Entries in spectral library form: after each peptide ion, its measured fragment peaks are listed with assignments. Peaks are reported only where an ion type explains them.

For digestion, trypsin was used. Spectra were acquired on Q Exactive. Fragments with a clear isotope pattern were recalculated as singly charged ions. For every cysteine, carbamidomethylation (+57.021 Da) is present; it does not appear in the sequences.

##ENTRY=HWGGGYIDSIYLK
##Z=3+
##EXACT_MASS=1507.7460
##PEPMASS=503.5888
m/e        Height     ion
--------------------------------
110.071    302        immonium H
129.102    213        y1-H2O
130.086    196        y1-NH3
136.075    999        immonium Y
147.112    315        y1
159.091    96         immonium W
173.128    113        internal SI-CO
175.071    44         internal DS-CO
201.123    114        internal SI
203.065    33         internal DS
229.118    91         internal ID
242.185    34         y2-H2O
249.159    161        internal YI-CO
260.196    279        y2
277.153    74         internal YI
296.150    174        a2
298.139    386        internal IDS-H2O
316.150    267        internal IDS
324.145    340        b2
358.149    29         internal WGGG
363.155    35         b3-H2O
364.185    56         internal SIY
423.259    235        y3
467.216    86         a5
477.197    48         b5-H2O
479.211    137        internal YIDS
495.207    428        b5
536.341    47         y4
623.372    169        y5
630.275    438        a6
640.257    66         b6-H2O
658.271    804        b6
720.389    23         y6-H2O
738.400    509        y6
771.351    37         b7
$$$$
How sure: 99%

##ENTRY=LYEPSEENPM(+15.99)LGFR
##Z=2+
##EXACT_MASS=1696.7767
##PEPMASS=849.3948
m/e        Height     ion
--------------------------------
102.055    54         immonium E
120.080    95         immonium F
136.075    723        immonium Y
157.096    62         internal PS-CO
167.081    71         internal PS-H2O
171.112    72         internal LG
175.118    165        y1
185.091    77         internal PS
189.086    48         internal SE-CO
199.070    59         internal SE-H2O
217.081    146        internal SE
249.158    999        a2
277.154    592        b2
293.112    83         internal YE
296.122    139        internal EPS-H2O
314.134    69         internal EPS
322.185    57         y2
328.112    40         internal SEE-H2O
346.122    61         internal SEE
379.205    213        y3
406.193    43         b3
443.174    67         internal EPSE
492.289    98         y4
557.215    55         internal PSEEN
672.380    383        y6-CH4SO
736.378    512        y6
786.422    149        y7-CH4SO
915.460    102        y8-CH4SO
979.459    147        y8
1228.588   470        y11-CH4SO
1274.569   69         y11-H2O
1292.587   562        y11
$$$$
How sure: 99%

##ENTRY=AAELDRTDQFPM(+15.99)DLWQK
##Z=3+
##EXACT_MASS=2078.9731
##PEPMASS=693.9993
m/e        Height     ion
--------------------------------
101.071    187        immonium Q
102.055    147        immonium E
115.086    443        a2
120.080    999        immonium F
129.102    302        y1-H2O
130.086    114        y1-NH3
143.081    431        b2
147.112    276        y1
159.091    164        immonium W
257.160    64         y2-H2O
258.143    152        y2-NH3
272.123    116        b3
275.170    75         y2
360.122    167        internal PM(+15.99)D
461.246    89         y3
689.358    67         y5
836.383    66         y6
869.451    314        y7-CH4SO
872.409    266        b8
933.446    482        y7
1000.460   211        b9
$$$$
How sure: 99%

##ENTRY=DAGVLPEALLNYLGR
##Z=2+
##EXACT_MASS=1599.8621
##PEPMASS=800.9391
m/e        Height     ion
--------------------------------
102.055    30         immonium E
129.102    238        internal GV-CO
136.075    164        immonium Y
143.118    34         internal LG-CO
157.097    34         internal GV
157.133    168        internal AL-CO
159.076    74         a2
171.113    34         internal LG
175.118    63         y1
185.128    148        internal AL
185.164    34         internal VL-CO
187.071    222        b2
199.107    81         internal PE-CO
200.139    34         internal LN-CO
211.144    41         internal LP
213.158    30         internal VL
227.102    71         internal PE
228.133    95         internal LN
232.140    53         y2
244.092    645        b3
298.140    94         internal PEA
315.166    461        a4
343.161    424        b4
345.224    31         y3
411.224    89         internal LPEA
428.248    73         a5
456.244    44         b5
622.326    73         y5
735.417    81         y6
848.492    53         y7
919.526    115        y8
1048.567   54         y9
1145.627   999        y10
$$$$
How sure: 99%

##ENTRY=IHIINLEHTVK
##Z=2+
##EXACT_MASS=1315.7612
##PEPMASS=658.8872
m/e        Height     ion
--------------------------------
110.071    370        immonium H
129.102    97         y1-H2O
130.086    43         y1-NH3
147.112    92         y1
173.128    95         internal TV-CO
183.113    22         internal TV-H2O
201.122    90         internal TV
223.154    252        a2
227.174    18         internal II
228.133    21         internal IN
239.113    44         internal HT
246.181    32         y2
251.149    999        b2
267.107    21         internal EH
341.218    20         internal IIN
346.221    32         b3-H2O
347.226    59         y3
364.233    332        b3
466.273    37         y4-H2O
484.287    71         y4
613.327    38         y5
704.443    19         b6
726.413    22         y6
833.484    22         b7
840.453    91         y7
953.533    239        y8
1048.610   24         y9-H2O
1053.570   41         b9-H2O
1066.622   237        y9
1203.680   190        y10
$$$$
How sure: 99%

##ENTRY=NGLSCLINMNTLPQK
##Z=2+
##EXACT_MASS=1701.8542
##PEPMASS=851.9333
m/e        Height     ion
--------------------------------
101.071    32         immonium Q
129.102    151        y1-H2O
130.086    82         y1-NH3
133.042    35         immonium C(cam)
144.076    107        a2
147.112    143        y1
171.112    50         internal GL
172.071    413        b2
183.113    42         internal LS-H2O
183.148    52         internal LP-CO
198.124    30         internal PQ-CO
200.139    64         internal IN-CO
201.123    47         internal LS
211.143    35         internal LP
216.097    34         internal NT
226.118    429        internal PQ
228.133    65         internal IN
248.070    72         internal SC
257.160    113        a3
258.143    102        y2-NH3
267.145    59         b3-H2O
268.128    101        b3-NH3
275.170    76         y2
285.155    355        b3
343.144    48         internal LSC-H2O
354.176    40         b4-H2O
354.213    45         y3-H2O
355.159    69         b4-NH3
361.151    80         internal LSC
372.223    999        y3
485.306    36         y4
515.190    41         b5-NH3
831.428    52         y7
945.476    216        y8
1058.557   140        y9
1171.629   45         y10
1331.664   28         y11
1418.688   55         y12
$$$$
How sure: 99%